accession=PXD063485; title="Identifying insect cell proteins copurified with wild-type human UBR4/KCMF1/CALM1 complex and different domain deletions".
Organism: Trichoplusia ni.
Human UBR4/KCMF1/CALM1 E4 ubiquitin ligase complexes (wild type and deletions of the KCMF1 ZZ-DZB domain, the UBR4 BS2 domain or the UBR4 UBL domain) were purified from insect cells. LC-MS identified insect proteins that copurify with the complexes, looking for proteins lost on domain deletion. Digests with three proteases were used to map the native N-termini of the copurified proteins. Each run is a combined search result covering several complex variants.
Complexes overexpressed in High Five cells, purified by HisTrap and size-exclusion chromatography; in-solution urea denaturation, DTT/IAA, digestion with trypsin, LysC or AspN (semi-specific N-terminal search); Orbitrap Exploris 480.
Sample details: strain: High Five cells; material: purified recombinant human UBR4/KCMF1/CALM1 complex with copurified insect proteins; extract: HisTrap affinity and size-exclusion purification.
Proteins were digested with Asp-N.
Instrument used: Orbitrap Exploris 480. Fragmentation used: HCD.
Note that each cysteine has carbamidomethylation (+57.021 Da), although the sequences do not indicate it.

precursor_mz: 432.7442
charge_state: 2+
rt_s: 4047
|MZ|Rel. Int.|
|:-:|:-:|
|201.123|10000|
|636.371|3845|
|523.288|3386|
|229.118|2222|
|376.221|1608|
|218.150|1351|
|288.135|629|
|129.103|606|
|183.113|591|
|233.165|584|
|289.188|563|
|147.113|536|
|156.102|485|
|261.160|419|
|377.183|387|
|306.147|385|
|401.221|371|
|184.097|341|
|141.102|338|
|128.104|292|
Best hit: DLLFSAAK, 0.99
Modified residues: none | Chemical formula: C40H65N9O12 | Monoisotopic mass: 863.4753 Da | Share of listed intensity explained: 92% | Bonds covered: 6 of 7 | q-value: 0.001 | Species: Trichoplusia ni | Order not fixed by the main ion series: D1-L2
Peak labels: 147.113 [y1], 218.150 [y2], 289.188 [y3], 376.221 [y4], 523.288 [y5], 636.371 [y6], 229.118 [b2], 129.103 [y1-H2O], 201.123 [a2], 233.165 [int LF-CO], 261.160 [int LF], 288.135 [int FSA-H2O], 306.147 [int FSA], 377.183 [int FSAA]